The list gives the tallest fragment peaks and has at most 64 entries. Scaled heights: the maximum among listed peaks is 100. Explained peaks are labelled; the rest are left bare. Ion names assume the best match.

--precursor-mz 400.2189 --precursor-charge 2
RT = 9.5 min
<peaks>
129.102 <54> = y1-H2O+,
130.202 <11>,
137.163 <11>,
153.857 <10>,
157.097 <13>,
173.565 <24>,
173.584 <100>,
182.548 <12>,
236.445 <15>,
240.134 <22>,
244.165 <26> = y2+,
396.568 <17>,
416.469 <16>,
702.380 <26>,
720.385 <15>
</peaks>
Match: KNPTDPK - uncertain
Neutral mass: 798.423 Da

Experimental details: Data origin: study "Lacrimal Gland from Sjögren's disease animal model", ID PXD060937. Taxonomy: Mus musculus. Experimental condition: material: lacrimal gland; strain: BALB/c; health: healthy control; time: 38 weeks of age; extract: urea lysate, S-Trap tryptic digest. Proteolytic enzyme: trypsin. Measured on Orbitrap Fusion ETD (HCD).